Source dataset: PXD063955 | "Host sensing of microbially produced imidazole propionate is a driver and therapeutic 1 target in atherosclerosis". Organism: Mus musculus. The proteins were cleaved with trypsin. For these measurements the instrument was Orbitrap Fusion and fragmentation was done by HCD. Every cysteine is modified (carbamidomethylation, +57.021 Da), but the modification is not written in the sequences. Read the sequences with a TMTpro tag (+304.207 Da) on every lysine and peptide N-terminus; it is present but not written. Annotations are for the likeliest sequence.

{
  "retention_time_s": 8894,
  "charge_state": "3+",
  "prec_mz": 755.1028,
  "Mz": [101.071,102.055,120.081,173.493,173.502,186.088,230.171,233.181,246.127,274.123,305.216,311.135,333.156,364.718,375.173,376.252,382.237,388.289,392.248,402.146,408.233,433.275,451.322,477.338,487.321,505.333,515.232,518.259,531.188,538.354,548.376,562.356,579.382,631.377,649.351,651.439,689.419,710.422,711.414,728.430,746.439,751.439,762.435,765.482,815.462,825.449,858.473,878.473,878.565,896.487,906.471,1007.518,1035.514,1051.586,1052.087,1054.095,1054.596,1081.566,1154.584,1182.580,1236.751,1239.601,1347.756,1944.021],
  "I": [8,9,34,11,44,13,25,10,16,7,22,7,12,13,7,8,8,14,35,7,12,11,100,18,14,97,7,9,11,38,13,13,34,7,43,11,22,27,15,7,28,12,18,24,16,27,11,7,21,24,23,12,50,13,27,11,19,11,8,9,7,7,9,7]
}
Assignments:
101.071 imm Q
102.055 imm E
120.081 imm F
305.216 tag ion
433.275 b1
451.322 y1
649.351 b3
751.439 y7^2
762.435 b4
858.473 y4
Rank 1: QTDIPNKFEMK
Probability correct: 98%
Theoretical neutral mass: 2262.2864 Da
Precursor error: +0.1 ppm
Explained intensity: 22%
Cleavages seen: 5 of 10
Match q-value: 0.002
Residues the ladder does not order: T2-D3, P5-K7, F8-M10